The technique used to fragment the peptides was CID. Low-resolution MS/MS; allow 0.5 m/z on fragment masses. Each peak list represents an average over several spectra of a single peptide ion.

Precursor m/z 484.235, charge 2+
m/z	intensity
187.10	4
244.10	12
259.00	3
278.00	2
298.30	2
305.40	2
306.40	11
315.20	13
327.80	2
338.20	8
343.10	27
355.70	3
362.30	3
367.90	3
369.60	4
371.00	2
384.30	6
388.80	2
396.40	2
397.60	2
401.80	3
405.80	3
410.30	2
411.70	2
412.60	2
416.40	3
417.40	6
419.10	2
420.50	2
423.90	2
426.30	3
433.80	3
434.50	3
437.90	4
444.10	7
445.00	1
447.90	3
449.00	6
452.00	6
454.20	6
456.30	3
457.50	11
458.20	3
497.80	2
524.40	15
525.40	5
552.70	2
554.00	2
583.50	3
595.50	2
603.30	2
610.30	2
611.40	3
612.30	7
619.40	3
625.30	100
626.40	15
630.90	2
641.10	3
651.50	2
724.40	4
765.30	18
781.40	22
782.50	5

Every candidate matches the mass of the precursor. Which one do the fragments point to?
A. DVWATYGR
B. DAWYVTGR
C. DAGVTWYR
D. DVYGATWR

Choice C, DAGVTWYR. For the b and y ions, the match counts are 1 for A, 5 for B, 11 for C and 1 for D.

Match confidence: 0.99
Annotation: 625.30 is y4, 343.10 is b4, 781.40 is y6, 765.30 is a7, 626.40 is y4+i, 524.40 is y3, 315.20 is a4, 244.10 is b3, 338.20 is y2, 612.30 is b6-H2O, 782.50 is y6+i, 525.40 is y3+i, 724.40 is y5, 187.10 is b2, 426.30 is b5-H2O